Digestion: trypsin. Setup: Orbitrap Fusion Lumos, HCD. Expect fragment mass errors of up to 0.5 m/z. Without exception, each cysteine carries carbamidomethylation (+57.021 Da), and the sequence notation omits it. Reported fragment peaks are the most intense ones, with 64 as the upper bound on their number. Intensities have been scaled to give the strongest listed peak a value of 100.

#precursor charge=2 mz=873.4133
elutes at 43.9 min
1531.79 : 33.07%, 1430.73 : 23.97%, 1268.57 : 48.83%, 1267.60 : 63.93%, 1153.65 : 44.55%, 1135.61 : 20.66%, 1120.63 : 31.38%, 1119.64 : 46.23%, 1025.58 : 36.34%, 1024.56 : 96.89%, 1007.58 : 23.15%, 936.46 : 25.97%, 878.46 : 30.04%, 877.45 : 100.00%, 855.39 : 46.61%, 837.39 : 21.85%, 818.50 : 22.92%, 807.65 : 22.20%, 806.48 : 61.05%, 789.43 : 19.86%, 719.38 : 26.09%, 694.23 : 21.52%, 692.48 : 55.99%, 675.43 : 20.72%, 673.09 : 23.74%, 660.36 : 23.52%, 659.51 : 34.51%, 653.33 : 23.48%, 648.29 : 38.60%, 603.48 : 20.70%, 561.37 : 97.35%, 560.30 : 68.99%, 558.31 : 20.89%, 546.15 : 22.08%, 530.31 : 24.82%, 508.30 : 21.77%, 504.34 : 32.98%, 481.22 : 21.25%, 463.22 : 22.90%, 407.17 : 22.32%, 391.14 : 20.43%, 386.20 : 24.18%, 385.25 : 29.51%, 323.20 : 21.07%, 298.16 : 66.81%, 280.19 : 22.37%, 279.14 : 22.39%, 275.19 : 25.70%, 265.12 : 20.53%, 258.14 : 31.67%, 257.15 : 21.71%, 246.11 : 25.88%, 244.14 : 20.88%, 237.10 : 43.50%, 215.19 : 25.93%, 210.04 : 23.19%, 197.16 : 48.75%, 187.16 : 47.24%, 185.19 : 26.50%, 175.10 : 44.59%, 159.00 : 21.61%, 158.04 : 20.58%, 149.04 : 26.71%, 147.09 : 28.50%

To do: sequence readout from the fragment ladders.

Given a precursor m/z of 873.4133 and a charge of 2+, the neutral mass equals 1744.812 Da.

y series (read from the C-terminus; start 19.018, water plus a proton):
y1 147.09: +128.07 = K/Q
y2 275.19: +128.10 = K/Q
y4 504.34: +229.15 = a gap, perhaps D + N, or K/Q + T
y5 561.37: +57.03 = G
y6 692.48: +131.11 = M
y7 806.48: +114.00 = N
y8 877.45: +70.97 = A
y9 1024.56: +147.11 = F
y10 1153.65: +129.09 = E
y11 1267.60: +113.95 = N
y12 1430.73: +163.13 = Y
y13 1531.79: +101.06 = T
From the last y ion to the intact peptide (MH+): 214.03 = a gap, perhaps D + V, or L/I + T

Together the steps give {214.03}TYNEFANMG{229.15}(K/Q)(K/Q), with each open stretch written as its mass.

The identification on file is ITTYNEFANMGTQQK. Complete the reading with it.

IT weighs 214.132, for the gap of 214.03.
TQ weighs 229.106, for the gap of 229.15.
Peptide mass: 1744.809 Da (calculated).

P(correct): 99%
Peaks accounted for: 147.09: y1 | 275.19: y2 | 504.34: y4 | 561.37: y5 | 692.48: y6 | 806.48: y7 | 877.45: y8 | 1024.56: y9 | 1153.65: y10 | 1267.60: y11 | 1430.73: y12 | 1531.79: y13 | 215.19: b2 | 257.15: y2-H2O | 385.25: y3-H2O | 675.43: y6-NH3 | 789.43: y7-NH3 | 1007.58: y9-NH3 | 1135.61: y10-H2O | 197.16: b2-H2O | 298.16: b3-H2O | 187.16: a2 | 807.65: y7 M+1 | 878.46: y8 M+1 | 1025.58: y9 M+1 | 1268.57: y11 M+1